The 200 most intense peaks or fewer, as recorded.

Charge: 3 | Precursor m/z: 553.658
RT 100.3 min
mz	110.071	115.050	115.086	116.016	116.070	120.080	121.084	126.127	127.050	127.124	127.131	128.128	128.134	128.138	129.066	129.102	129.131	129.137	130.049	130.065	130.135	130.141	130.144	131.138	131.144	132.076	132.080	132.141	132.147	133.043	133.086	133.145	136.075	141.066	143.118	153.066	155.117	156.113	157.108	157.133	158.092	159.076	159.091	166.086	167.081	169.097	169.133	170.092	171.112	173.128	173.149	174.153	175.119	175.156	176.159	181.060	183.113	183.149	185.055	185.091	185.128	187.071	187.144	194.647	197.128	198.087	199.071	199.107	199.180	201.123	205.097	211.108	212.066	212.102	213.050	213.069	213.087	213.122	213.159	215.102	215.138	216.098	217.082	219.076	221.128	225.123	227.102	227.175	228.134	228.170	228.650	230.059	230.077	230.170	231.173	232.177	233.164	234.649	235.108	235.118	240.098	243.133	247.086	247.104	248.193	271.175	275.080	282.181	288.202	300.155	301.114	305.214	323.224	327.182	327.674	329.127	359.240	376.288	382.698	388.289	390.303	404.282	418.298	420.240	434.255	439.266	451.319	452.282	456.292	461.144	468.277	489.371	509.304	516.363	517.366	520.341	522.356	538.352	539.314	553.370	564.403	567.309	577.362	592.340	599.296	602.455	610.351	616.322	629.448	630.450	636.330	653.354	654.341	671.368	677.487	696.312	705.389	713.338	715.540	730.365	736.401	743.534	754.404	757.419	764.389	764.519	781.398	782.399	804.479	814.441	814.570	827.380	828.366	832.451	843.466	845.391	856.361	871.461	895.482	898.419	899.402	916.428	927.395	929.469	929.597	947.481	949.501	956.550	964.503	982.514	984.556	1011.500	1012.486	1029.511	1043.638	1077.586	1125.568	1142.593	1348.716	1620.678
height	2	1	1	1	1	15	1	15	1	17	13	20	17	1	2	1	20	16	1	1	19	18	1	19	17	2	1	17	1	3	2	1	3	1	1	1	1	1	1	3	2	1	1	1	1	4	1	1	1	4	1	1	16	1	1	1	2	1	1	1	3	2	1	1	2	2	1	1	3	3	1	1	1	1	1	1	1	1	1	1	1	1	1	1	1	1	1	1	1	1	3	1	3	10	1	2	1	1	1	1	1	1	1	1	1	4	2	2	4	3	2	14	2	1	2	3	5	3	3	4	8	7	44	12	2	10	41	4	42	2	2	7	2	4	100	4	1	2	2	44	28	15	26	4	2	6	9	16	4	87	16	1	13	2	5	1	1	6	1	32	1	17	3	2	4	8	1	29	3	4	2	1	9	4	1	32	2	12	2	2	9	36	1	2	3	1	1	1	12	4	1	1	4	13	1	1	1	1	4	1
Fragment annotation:
- 175.119: y1 +R
- 288.202: y2 +L
- 359.240: y3 +A
- 456.292: y4 +P
- 228.650: y4++
- 616.322: y5 +C[Carbamidomethyl]
- 730.365: y6 +N
- 845.391: y7 +N[Deamidated]
- 916.428: y8 +A
- 1029.511: y9 +L
- 1142.593: y10 +I
- 418.298: b1 +[TMTpro]-L
- 517.366: b2 +V
- 630.450: b3 +I
- 743.534: b4 +L
- 814.570: b5 +A
- 929.597: b6 +N[Deamidated]
- 1043.638: b7 +N
- 157.108: y1-H2O
- 158.092: y1-NH3
- 271.175: y2-NH3
- 439.266: y4-NH3
- 599.296: y5-NH3
- 300.155: y5-NH3++
- 713.338: y6-NH3
- 828.366: y7-NH3
- 899.402: y8-NH3
- 1012.486: y9-NH3
- 1125.568: y10-NH3
- 390.303: a1
- 489.371: a2
- 602.455: a3
- 715.540: a4
- 157.133: internal-LA-CO
- 159.076: internal-AN[Deamidated]-CO
- 169.097: internal-PA
- 185.128: internal-LA
- 187.071: internal-AN[Deamidated]
- 199.180: internal-IL-CO
- 213.159: internal-VI
- 227.175: internal-IL
- 230.077: internal-N[Deamidated]N
- 247.086: internal-NC[Carbamidomethyl]-CO
- 275.080: internal-NC[Carbamidomethyl]
- 282.181: internal-PAL
- 301.114: internal-AN[Deamidated]N
- 329.127: internal-C[Carbamidomethyl]PA
- 461.144: internal-AN[Deamidated]NC[Carbamidomethyl]
- 133.043: C(cam) immonium
- 305.214: cleaved tag
- 126.127: reporter ion
- 127.124: reporter ion
- 127.131: reporter ion
- 128.128: reporter ion
- 128.134: reporter ion
- 128.138: reporter ion
- 129.131: reporter ion
- 129.137: reporter ion
- 130.135: reporter ion
- 130.141: reporter ion
- 130.144: reporter ion
- 131.138: reporter ion
- 131.144: reporter ion
- 132.141: reporter ion
- 132.147: reporter ion
- 133.145: reporter ion
Candidate: [TMTpro]-LVILAN[Deamidated]NC[Carbamidomethyl]PALR
How sure: almost certain, 99%
Not ruled out: nothing close
Modifications: a TMTpro tag on the N-terminus, deamidation on N6 and carbamidomethylation on C8
Elemental formula: C67[13C]7H128N18[15N]2O20S
Intensity explained: 63%
Cleavages seen: 11 of 11
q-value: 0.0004
Protein: Large ribosomal subunit protein eL30 (Rpl30, P62889)
Position in protein: 45-56
Organism: Mus musculus
Residues the ladder does not order: none

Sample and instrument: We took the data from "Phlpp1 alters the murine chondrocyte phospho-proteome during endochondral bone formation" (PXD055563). Organism: Mus musculus. Digestion protease: trypsin. Acquired on Orbitrap Fusion Lumos.